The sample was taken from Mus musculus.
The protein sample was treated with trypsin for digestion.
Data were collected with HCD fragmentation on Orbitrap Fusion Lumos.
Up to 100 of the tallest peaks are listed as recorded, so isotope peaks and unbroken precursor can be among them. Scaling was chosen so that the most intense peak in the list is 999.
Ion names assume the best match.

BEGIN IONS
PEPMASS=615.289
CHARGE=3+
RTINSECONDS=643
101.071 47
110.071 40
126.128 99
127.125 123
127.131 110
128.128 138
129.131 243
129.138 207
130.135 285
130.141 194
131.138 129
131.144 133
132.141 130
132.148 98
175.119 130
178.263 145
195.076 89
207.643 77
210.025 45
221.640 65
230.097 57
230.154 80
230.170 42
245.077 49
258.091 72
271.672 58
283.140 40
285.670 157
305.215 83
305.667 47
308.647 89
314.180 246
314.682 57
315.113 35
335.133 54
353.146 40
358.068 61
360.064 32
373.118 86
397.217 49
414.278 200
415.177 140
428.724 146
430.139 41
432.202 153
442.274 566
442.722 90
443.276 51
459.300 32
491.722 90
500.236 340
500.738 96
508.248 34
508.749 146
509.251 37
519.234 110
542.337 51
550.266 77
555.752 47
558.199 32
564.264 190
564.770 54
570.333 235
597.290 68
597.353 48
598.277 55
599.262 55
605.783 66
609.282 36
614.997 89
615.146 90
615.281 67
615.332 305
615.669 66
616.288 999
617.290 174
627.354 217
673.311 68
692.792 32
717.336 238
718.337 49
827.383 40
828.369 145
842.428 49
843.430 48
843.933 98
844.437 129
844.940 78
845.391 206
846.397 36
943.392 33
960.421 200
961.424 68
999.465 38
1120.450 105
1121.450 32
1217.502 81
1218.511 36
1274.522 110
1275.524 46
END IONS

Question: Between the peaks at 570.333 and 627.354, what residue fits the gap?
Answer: That is a gap of 57.021, so it matches glycine (G) (residue mass 57.021).

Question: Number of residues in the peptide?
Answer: It has 13 residues.

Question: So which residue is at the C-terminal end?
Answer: Arginine (R)

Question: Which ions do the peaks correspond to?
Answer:
101.071  imm Q
110.071  imm H
126.128  tag reporter
127.125  tag reporter
127.131  tag reporter
128.128  tag reporter
129.131  tag reporter
129.138  tag reporter
130.135  tag reporter
130.141  tag reporter
131.138  tag reporter
131.144  tag reporter
132.141  tag reporter
132.148  tag reporter
175.119  y1
221.640  b1^2
230.097  internal PC[Carbamidomethyl]-CO
258.091  internal PC[Carbamidomethyl]
283.140  internal QGP
285.670  b2^2
305.215  cleaved tag
305.667  b3-NH3^2
308.647  y5^2
314.180  b3^2
314.682  b3^2 iso1
315.113  internal GPC[Carbamidomethyl]
373.118  internal PC[Carbamidomethyl]D
414.278  a1
415.177  y3-NH3
430.139  internal GPC[Carbamidomethyl]D
432.202  y3
442.274  b1
442.722  b5^2
443.276  b1 iso1
491.722  b6-NH3^2
500.236  b6^2
500.738  b6^2 iso1
519.234  y4
542.337  a2
555.752  b7-NH3^2
564.264  b7^2
564.770  b7^2 iso1
570.333  b2
598.277  y5-H2O
599.262  y5-NH3
605.783  b8-H2O^2
609.282  p-H2O^3
627.354  b3
692.792  y12-H2O^2
717.336  y6
718.337  y6 iso1
827.383  y7-H2O
828.369  y7-NH3
845.391  y7
846.397  y7 iso1
943.392  y8-NH3
960.421  y8
961.424  y8 iso1
999.465  b6
1120.450  y9
1121.450  y9 iso1
1217.502  y10
1218.511  y10 iso1
1274.522  y11
1275.524  y11 iso1

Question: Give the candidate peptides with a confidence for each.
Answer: [TMTpro]-HQGPC[Carbamidomethyl]DQTPSPC[Carbamidomethyl]R [confident, 99%]

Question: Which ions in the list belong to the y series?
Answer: y1, y3, y4, y5, y6, y7, y8, y9, y10 and y11.

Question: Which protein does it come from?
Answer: Agrin (Agrn, A2ASQ1), residues 352 to 364.

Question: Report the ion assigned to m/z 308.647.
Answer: mz=308.647; ion=y5^2; description=the last 5 residues (PSPCR), charge 2+